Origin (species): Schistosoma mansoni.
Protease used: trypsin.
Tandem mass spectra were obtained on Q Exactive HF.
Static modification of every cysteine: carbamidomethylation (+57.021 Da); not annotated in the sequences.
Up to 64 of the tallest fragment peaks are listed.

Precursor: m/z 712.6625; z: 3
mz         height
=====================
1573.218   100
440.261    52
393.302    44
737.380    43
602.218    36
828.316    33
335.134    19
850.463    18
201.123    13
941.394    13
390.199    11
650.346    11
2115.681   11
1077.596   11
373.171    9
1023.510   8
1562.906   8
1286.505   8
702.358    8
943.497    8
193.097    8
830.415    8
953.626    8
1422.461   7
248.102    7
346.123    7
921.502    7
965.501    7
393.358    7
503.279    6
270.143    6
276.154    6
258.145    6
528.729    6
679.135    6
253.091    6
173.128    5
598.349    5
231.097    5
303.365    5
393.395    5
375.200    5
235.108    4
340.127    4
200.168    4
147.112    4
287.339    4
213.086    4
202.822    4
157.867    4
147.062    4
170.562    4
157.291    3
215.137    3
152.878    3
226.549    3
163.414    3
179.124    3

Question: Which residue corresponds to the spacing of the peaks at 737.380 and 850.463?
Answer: gap=113.083; residue=leucine or isoleucine (L/I); residue mass=113.084

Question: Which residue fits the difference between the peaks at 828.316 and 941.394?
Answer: The gap amounts to 113.078; the matching residue is leucine or isoleucine (L/I) at residue mass 113.084.

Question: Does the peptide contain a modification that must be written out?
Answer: No.

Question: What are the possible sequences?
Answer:
* DFSHDPELTEDISFLNEK (confidence 99%)

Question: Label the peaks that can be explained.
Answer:
147.112: y1
276.154: y2
390.199: y3
503.279: y4
650.346: y5
737.380: y6
850.463: y7
965.501: y8
602.218: b5
828.316: b7
941.394: b8
1286.505: b11
258.145: y2-H2O
373.171: y3-NH3
235.108: a2
346.123: int. TED
375.200: int. FLN

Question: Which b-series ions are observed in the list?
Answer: b5, b7, b8 and b11.

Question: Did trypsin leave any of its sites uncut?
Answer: None present.

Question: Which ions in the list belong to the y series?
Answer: y1, y2, y3, y4, y5, y6, y7 and y8.